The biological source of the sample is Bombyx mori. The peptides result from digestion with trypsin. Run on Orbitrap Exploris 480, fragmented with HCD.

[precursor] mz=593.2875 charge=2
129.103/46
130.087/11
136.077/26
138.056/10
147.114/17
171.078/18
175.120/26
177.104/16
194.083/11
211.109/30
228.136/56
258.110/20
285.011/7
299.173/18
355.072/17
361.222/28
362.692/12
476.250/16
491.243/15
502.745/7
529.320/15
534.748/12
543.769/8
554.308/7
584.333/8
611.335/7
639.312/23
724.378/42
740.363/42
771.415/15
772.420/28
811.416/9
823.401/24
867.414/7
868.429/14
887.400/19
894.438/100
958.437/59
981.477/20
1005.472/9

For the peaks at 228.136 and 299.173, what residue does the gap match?
They sit 71.037 apart, and that matches alanine (A) (residue mass 71.037).

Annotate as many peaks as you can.
136.077 (imm. Y); 175.120 (y1); 211.109 (b2-NH3); 228.136 (b2); 299.173 (b3); 361.222 (y3); 476.250 (y4); 534.748 (y9-H2O^2); 639.312 (y5); 740.363 (y6); 823.401 (y7-CH4SO); 887.400 (y7); 894.438 (y8-CH4SO); 958.437 (y8)

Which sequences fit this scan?
VQAM[Oxidation]TYDSVR, 99%

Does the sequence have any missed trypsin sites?
Zero.

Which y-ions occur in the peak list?
y1, y3, y4, y5, y6, y7 and y8.

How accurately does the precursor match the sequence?
Referenced to the computed m/z of 593.2821, the error is +9.2 ppm.

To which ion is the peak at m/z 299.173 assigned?
You are looking at b3 at m/z 299.173, which corresponds to the first 3 residues (VQA), charge 1+.